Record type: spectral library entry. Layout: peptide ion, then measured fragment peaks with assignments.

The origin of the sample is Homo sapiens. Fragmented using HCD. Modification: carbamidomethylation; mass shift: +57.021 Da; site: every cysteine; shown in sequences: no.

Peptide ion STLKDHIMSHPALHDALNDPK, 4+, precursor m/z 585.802
110.072, 13 = immonium H
129.103, 19 = y1-18
130.087, 4 = y1-17
147.113, 13 = y1
189.088, 7 = b2
226.156, 16 = y2-18
244.167, 100 = y2
253.094, 5 = internal DH
286.177, 5
343.162, 4 = internal LND
474.234, 4
534.269, 5 = internal PALHD
545.297, 4 = b5
555.946, 4
561.795, 8
561.949, 21 = b15(3+)
567.287, 4
575.790, 8 = b10(2+)
595.814, 6 = y11(2+)
613.301, 5
657.359, 5 = y6
659.835, 4 = b12(2+)
662.836, 5
666.284, 6
682.353, 13 = b6
693.677, 4
694.007, 8
699.680, 22 = b19(3+)
716.376, 4 = b13(2+)
718.382, 4
772.388, 8 = y7
776.888, 4
834.386, 4
842.418, 4 = b15(2+)
877.939, 5 = b16(2+)
889.428, 4
898.441, 4
947.462, 19 = y17-17(2+)
955.488, 3
1190.627, 4 = y11
Match confidence: very high

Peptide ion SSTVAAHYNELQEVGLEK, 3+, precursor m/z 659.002
110.072, 25 = immonium H
129.066, 35
147.077, 55 = a2
147.114, 27 = y1
155.118, 22
173.129, 38
175.072, 43 = b2
183.113, 21
209.104, 21 = internal AH
240.099, 28
258.109, 66 = b3-18
258.146, 25 = y2-18
276.156, 27 = y2
280.142, 28 = internal AAH
315.041, 24
357.178, 23 = b4-18
446.263, 95 = y4
496.991, 18
545.332, 69 = y5
656.367, 23 = y6-18
674.375, 71 = y6
686.288, 23
729.867, 48 = y12(2+)
757.365, 18
765.391, 22 = y13(2+)
784.421, 32 = y7-18
785.410, 75 = y7-17
792.386, 18 = y14-17(2+)
792.895, 19 = y14-17(2+)+i
800.905, 75 = y14(2+)
802.430, 100 = y7
850.437, 52 = y15(2+)
868.396, 24
886.405, 18
900.964, 55 = y16(2+)
901.464, 72 = y16(2+)+i
915.520, 35 = y8
1060.466, 50 = b10
1158.614, 40 = y10
1321.665, 42 = y11
Match confidence: very high

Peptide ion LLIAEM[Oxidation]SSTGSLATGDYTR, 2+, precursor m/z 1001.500
175.120, 13 = y1
185.130, 10 = internal IA
199.182, 40 = a2
227.177, 100 = b2
276.168, 13 = y2
277.087, 9 = internal EM[Oxidation]
298.215, 13 = internal LIA
314.174, 22 = internal IAE
340.262, 35 = b3
348.124, 16 = internal AEM[Oxidation]
411.300, 15 = b4
427.258, 26 = internal LIAE
439.234, 44 = y3
461.208, 14 = internal IAEM[Oxidation]
540.343, 14 = b5
554.261, 9 = y4
574.294, 16
611.283, 56 = y5
623.378, 9 = b6-64
687.377, 10 = b6
712.331, 76 = y6
774.414, 9 = b7
783.369, 90 = y7
888.415, 9 = y17(2+)
896.452, 40 = y8
983.487, 43 = y9
1040.510, 94 = y10
1088.530, 7 = b11-18
1141.557, 65 = y11
1192.565, 9
1228.590, 65 = y12
1297.604, 12 = y13-18
1315.623, 81 = y13
1398.662, 27 = y14-64
1462.659, 36 = y14
1527.699, 16 = y15-64
1573.684, 7 = y15-18
1591.698, 27 = y15
1598.744, 18 = y16-64
1662.742, 31 = y16
Match confidence: very high

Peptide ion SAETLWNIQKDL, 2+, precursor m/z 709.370
110.072, 24
120.081, 14
129.103, 71
131.082, 86 = a2
159.077, 91 = b2
159.092, 55 = immonium W
169.097, 17
173.129, 39
201.124, 29
213.087, 41 = internal ET-18
228.134, 15 = internal NI
231.098, 19 = internal ET
239.151, 30
240.134, 45
242.151, 17 = internal IQ
247.129, 18 = y2
257.160, 20 = internal QK
288.119, 40 = b3
301.129, 38 = internal WN
356.189, 22
371.156, 54 = b4-18
375.224, 100 = y3
389.167, 42 = b4
414.214, 30 = internal LWN
484.239, 42 = b5-18
485.276, 33 = y4-18
486.256, 31 = y4-17
502.253, 23 = b5
503.283, 33 = y4
542.271, 16 = internal WNIQ
599.319, 26
616.368, 21 = y5
688.329, 18 = b6
730.411, 50 = y6
785.395, 40
898.469, 22
916.487, 83 = y7
999.527, 18
1029.572, 32 = y8
1130.627, 28 = y9
Match confidence: very high

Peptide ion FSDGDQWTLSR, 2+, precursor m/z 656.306
101.071, 4 = immonium Q
103.055, 5
110.072, 4
120.081, 100 = immonium F
129.103, 9
130.066, 4
136.076, 6
157.061, 2
158.093, 3 = y1-17
159.092, 4 = immonium W
162.092, 9
173.056, 2 = internal DG
175.119, 12 = y1
187.087, 3
201.124, 2 = internal LS
203.067, 3 = internal SD
207.113, 22 = a2
217.098, 3 = b2-18
235.108, 10 = b2
244.093, 2 = internal DQ
245.125, 4 = y2-17
260.088, 2 = internal SDG
262.151, 12 = y2
288.083, 3 = internal DGD
332.124, 3 = b3-18
375.115, 3 = internal SDGD
375.236, 9 = y3
476.284, 20 = y4
522.184, 3 = b5
647.297, 2 = precursor-18(2+)
662.363, 20 = y5
773.394, 6 = y6-17
790.422, 16 = y6
905.451, 5 = y7
962.471, 15 = y8
1002.522, 2
1077.499, 22 = y9
1146.527, 2 = y10-18
1164.531, 12 = y10
1174.517, 2
Match confidence: very high